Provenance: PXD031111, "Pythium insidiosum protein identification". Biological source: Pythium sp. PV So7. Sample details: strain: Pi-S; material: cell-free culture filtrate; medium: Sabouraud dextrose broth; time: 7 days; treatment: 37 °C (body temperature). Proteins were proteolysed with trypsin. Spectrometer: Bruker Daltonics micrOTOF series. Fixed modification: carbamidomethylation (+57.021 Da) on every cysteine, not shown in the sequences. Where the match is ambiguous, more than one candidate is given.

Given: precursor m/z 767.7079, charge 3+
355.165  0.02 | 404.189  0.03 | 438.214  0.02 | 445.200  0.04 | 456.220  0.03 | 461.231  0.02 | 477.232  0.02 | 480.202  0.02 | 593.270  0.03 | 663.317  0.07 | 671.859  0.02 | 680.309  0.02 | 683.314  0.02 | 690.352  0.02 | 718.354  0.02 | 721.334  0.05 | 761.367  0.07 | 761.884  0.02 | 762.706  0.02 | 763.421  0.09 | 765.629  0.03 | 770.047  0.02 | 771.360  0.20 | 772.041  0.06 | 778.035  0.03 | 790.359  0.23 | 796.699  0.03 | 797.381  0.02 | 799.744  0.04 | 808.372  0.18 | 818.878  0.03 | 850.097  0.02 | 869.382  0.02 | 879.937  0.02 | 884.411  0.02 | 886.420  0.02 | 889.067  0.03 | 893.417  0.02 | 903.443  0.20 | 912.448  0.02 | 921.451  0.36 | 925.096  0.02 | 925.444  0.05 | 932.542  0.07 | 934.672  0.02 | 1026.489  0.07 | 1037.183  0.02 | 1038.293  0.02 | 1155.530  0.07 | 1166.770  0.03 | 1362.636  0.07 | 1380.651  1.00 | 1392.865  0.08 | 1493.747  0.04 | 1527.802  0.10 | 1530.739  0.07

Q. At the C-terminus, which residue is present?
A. Lysine, K.

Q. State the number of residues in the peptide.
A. 19 residues.

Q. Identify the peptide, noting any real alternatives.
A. NHNNLQSIPQETYVWENSK
Posterior probability: 99%
Also possible: n/a

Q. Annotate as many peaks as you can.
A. y11 = 1380.65, b8 = 921.45, b7-18 = 790.36, b8-18 = 903.44, b7 = 808.37, y11-18 = 1362.64, y9 = 1155.53, y5 = 663.32, b13-18^2+ = 761.37, y8 = 1026.49, y7 = 925.44, b6 = 721.33, y12 = 1493.75, b5 = 593.27, b8^2+ = 461.23, int PQE = 355.17, b4 = 480.20, y4 = 477.23, b12-17^2+ = 680.31